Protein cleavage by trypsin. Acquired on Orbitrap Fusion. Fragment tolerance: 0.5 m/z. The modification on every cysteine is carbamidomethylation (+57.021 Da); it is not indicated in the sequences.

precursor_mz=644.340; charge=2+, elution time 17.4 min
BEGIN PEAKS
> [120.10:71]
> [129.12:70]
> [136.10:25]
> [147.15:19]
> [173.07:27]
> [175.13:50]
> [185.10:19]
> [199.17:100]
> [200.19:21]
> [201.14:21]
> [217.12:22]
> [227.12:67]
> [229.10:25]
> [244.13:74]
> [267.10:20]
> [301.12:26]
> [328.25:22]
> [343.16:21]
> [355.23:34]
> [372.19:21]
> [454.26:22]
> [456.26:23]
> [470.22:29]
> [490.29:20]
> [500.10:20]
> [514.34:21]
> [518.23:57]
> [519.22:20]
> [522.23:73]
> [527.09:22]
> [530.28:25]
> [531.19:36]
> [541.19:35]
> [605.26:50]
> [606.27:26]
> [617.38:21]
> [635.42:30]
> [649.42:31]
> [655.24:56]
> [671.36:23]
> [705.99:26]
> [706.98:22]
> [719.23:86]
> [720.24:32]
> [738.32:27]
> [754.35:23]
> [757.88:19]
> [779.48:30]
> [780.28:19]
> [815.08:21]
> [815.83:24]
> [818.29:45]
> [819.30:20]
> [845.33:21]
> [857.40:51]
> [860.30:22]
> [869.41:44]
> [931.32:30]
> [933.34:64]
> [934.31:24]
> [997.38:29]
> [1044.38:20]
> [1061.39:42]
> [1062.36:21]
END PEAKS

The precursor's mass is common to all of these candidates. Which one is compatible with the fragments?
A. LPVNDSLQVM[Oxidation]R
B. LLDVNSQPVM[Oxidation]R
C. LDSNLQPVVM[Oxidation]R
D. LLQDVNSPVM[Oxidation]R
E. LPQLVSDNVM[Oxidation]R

Choice D, LLQDVNSPVM[Oxidation]R. Ion matches (b and y): 1 for A, 5 for B, 5 for C, 11 for D and 1 for E.

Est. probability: 99%
Identified fragments:
mz,ion
175.13,y1
518.23,y4
605.26,y5
719.23,y6
818.29,y7
933.34,y8
1061.39,y9
531.19,y9(2+)
227.12,b2
355.23,b3
470.22,b4
1044.38,y9-17
199.17,a2
635.42,precursor-18(2+)
519.22,y4 iso1
606.27,y5 iso1
720.24,y6 iso1
819.30,y7 iso1
934.31,y8 iso1
1062.36,y9 iso1